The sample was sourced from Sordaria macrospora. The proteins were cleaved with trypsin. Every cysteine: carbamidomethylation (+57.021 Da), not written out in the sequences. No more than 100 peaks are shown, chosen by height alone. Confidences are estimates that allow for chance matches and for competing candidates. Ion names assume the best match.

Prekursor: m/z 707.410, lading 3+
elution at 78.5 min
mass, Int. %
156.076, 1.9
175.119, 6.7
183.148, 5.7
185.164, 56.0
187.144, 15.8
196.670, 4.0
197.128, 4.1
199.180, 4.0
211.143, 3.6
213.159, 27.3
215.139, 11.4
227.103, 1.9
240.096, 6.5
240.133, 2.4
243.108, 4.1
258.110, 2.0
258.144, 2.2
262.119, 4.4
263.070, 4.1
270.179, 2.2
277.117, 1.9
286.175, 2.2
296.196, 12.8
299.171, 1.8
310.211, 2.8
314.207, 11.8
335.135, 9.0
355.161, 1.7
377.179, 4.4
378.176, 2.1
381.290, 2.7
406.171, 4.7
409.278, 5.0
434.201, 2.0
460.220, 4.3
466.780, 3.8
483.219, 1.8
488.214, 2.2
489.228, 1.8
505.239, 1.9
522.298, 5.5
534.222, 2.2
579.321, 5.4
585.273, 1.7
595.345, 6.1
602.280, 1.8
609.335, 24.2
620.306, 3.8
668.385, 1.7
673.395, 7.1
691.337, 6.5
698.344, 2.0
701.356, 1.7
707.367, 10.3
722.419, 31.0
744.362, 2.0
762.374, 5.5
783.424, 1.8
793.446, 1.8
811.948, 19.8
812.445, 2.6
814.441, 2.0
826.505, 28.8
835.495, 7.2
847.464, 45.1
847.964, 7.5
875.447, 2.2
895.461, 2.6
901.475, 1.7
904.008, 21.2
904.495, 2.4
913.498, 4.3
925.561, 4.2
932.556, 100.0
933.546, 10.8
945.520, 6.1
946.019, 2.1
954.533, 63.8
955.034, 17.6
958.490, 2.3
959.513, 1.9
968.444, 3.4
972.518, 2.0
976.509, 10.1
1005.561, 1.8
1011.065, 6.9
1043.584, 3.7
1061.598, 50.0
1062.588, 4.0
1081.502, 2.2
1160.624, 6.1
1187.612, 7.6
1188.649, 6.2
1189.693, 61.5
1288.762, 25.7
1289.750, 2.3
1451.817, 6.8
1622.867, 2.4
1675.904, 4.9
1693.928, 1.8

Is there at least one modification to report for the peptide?
Modifications to report: none.

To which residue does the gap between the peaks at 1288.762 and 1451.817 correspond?
gap=163.055; residue=tyrosine (Y); residue mass=163.063

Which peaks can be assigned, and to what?
175.119 y1 +R, 522.298 y4 +SFI, 609.335 y5 +S, 722.419 y6 +L, 835.495 y7 +I, 932.556 y8 +P, 466.780 y8++, 1061.598 y9 +E, 1189.693 y10 +K, 595.345 y10++, 1288.762 y11 +V, 1451.817 y12 +Y, 811.948 y14++ +GN, 1693.928 y15 +A, 847.464 y15++, 904.008 y16++ +L, 954.533 y17++ +T, 1011.065 y18++ +L, 213.159 b2 +VL, 314.207 b3 +T, 1043.584 y9-H2O, 1675.904 y15-H2O, 945.520 y17-H2O++, 296.196 b3-H2O, 409.278 b4-H2O, 814.441 b8-H2O, 185.164 a2, 183.148 int(PI-CO), 187.144 int(LT-CO), 197.128 int(LT-H2O), 211.143 int(PI), 215.139 int(LT), 227.103 int(EP), 240.133 int(KE-H2O), 243.108 int(AGN), 258.144 int(KE), 286.175 int(TLA), 335.135 int(GNY), 377.179 int(NYV), 406.171 int(AGNY), 434.201 int(GNYV), 812.445 y14++ M+1, 847.964 y15++ M+1, 946.019 y17-H2O++ M+1, 955.034 y17++ M+1

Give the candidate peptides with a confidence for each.
VLTLAGNYVKEPILSSFIR (prob. 0.99)

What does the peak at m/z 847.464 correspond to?
The identity of the m/z 847.464 peak is y15++: the last 15 residues (AGNYVKEPILSSFIR), charge 2+.

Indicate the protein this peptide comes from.
AP-1 complex subunit gamma (SMACR_04465, A0A8S8ZWY4), residues 430 to 448.